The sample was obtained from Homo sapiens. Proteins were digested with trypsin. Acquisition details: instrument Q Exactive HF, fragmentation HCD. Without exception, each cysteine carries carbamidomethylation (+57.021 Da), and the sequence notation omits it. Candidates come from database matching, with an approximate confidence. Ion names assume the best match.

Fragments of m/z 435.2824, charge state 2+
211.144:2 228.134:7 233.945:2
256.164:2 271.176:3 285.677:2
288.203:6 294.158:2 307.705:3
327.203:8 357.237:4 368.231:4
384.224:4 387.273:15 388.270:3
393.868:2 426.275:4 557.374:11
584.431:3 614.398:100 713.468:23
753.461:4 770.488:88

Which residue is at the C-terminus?
R, arginine.

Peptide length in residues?
Residue count: 8.

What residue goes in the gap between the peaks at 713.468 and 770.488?
The step is 57.020; glycine (G) has residue mass 57.021 and matches it.

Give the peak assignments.
288.20,y2
387.27,y3
557.37,y4
614.40,y5
307.71,y5++
713.47,y6
357.24,y6++
770.49,y7
256.16,b3
271.18,y2-NH3
753.46,y7-NH3
426.28,prec-H2O++
228.13,int(GK[Acetyl])
327.20,int(VGK[Acetyl])
384.22,int(GVGK[Acetyl])

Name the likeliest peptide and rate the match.
1. VGVGK[Acetyl]VIR (99%)